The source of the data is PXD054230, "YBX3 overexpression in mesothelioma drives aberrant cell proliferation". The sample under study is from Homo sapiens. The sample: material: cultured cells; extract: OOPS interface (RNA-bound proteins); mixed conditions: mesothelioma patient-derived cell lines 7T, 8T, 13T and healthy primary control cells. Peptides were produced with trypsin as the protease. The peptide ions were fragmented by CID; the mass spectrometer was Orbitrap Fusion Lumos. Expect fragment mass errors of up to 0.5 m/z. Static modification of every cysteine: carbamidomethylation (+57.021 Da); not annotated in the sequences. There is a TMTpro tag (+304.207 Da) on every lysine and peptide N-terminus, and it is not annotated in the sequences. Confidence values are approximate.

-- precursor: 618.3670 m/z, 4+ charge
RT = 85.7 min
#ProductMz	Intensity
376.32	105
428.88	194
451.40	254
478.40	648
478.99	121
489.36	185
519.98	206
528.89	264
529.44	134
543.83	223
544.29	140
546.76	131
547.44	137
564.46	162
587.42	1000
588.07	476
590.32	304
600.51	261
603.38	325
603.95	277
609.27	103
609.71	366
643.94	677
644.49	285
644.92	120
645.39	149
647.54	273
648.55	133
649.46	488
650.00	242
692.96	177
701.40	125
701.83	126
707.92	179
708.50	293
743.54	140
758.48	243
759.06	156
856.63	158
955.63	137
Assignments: 451.40 [y1] | 478.40 [b6^2+] | 529.44 [b2-H2O] | 547.44 [b2] | 587.42 [y8^2+] | 609.71 [y14^3+] | 643.94 [y9^2+] | 644.49 [b3] | 647.54 [y3] | 648.55 [y3 iso1] | 649.46 [b9^2+] | 692.96 [b10^2+] | 707.92 [y10^2+] | 743.54 [b4] | 758.48 [y11^2+] | 856.63 [b5] | 955.63 [b6]
ID: EIPVLVTQISSTNHPVK
Confidence in the match: 99%
Chemical formula: C99[13C]14H190N24[15N]4O32
Calculated mass: 2469.4452 Da
Precursor mass error: -2.6 ppm
Share of listed intensity explained: 54%
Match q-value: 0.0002
Taxon: Homo sapiens
Neutral mass: 2469.439 Da
Stretches of unproven order: E1-I2, S11-H14, P15-V16